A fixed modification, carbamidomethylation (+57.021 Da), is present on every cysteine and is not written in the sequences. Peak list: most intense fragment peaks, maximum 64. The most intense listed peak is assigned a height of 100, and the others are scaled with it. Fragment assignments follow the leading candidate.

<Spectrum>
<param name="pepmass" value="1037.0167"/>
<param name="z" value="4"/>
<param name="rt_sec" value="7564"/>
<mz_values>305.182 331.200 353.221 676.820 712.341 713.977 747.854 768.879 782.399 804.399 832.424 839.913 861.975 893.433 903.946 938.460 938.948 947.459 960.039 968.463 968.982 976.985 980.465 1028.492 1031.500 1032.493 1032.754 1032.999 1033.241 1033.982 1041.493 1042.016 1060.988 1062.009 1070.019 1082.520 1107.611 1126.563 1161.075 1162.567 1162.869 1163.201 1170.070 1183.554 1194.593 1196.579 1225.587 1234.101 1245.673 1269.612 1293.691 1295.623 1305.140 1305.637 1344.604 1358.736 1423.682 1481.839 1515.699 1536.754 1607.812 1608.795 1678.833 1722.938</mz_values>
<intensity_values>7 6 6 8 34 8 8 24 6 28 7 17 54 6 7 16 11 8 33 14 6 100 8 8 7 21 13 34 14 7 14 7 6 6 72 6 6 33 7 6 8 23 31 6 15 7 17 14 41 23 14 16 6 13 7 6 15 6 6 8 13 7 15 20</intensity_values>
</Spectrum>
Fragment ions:
305.18: y3 +SAK
832.42: y8
1194.59: y11 +NTF
976.99: y18^2+
1041.49: y19^2+ +E
1070.02: y20^2+ +G
1126.56: y21^2+ +L
1170.07: y22^2+ +S
1234.10: y23^2+ +Q
1269.61: y24^2+ +A
1305.14: y25^2+ +A
782.40: b7
1295.62: b12
676.82: b13^2+ +G
1423.68: b14 +A
712.34: b14^2+
1536.75: b15 +L
768.88: b15^2+
1607.81: b16 +A
804.40: b16^2+
1678.83: b17 +A
839.91: b17^2+
903.95: b18^2+ +Q
947.46: b19^2+ +S
968.46: y18-17^2+
1033.00: y19-17^2+
1060.99: y20-18^2+
1161.08: y22-18^2+
1225.59: y23-17^2+
938.46: b19-18^2+
938.95: b19-17^2+
1032.49: prec-18^4+
1032.75: prec-17^4+
1305.64: y25^2+ 13C
Match: FNQAIAHPGEMVGALAAQSLGEPATQM(+15.99)TLNTFHYAGVSAK
P(correct): 0.90
PTMs: oxidation on M27
Chemical formula: C182H282N50O57S2
Theoretical neutral mass: 4144.0146 Da
Bonds covered: 15 of 39
Measured neutral mass: 4144.038 Da

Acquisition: The sample was prepared from Homo sapiens. Recorded for this sample: material: glioblastoma cell line cells. For these spectra the fragmentation method was HCD.